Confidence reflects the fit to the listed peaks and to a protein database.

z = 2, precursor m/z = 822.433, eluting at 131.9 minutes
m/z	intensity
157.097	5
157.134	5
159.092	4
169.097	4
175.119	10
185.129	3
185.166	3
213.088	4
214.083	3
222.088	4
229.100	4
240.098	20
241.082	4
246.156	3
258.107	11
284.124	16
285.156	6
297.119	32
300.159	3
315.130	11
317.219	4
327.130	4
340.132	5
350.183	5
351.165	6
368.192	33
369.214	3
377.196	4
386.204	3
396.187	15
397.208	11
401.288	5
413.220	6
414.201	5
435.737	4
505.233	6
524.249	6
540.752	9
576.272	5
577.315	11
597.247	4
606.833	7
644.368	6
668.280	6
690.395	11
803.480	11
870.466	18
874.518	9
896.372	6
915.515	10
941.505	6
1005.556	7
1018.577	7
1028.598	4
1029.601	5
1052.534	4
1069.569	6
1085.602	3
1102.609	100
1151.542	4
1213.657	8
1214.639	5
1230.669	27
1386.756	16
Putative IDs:
  EQGVQPMALLSLMAR - 99%
Modifications: none
Molecular formula: C70H122N20O21S2
Theoretical neutral mass: 1642.8535 Da
Matched intensity: 59%
Bond coverage: 12 of 14
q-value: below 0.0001
Protein's organism: Ruegeria pomeroyi
Observed mass: 1642.851 Da
Peak labels:
175.119 y1
246.156 y2
377.196 y3
577.315 y5
690.395 y6
803.480 y7
874.518 y8
1005.556 y9
1102.609 y10
1230.669 y11
1386.756 y13
258.107 b2
315.130 b3
414.201 b4
606.833 y11-H2O^2
240.098 b2-H2O
241.082 b2-NH3
297.119 b3-H2O
396.187 b4-H2O
524.249 b5-H2O
386.204 a4
157.097 int GV
157.134 int AL-CO
185.129 int AL
229.100 int PM
285.156 int QGV
413.220 int PMAL
Probably mixed in: ADC[Carbamidomethyl]HLAPMIAAFVQAPEGADLLR [z=3] - y3 401.288, b5 597.247, y6 644.368, b6 668.280, y8 870.466, b8 896.372, y9 941.505, y10 1069.569

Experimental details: Species listed for the study: Alteromonas macleodii and Ruegeria pomeroyi DSS-3. Recorded for this sample: strain: DSS-3; material: cells; medium: acetate. Digestion enzyme: trypsin. Instrument | Orbitrap Fusion.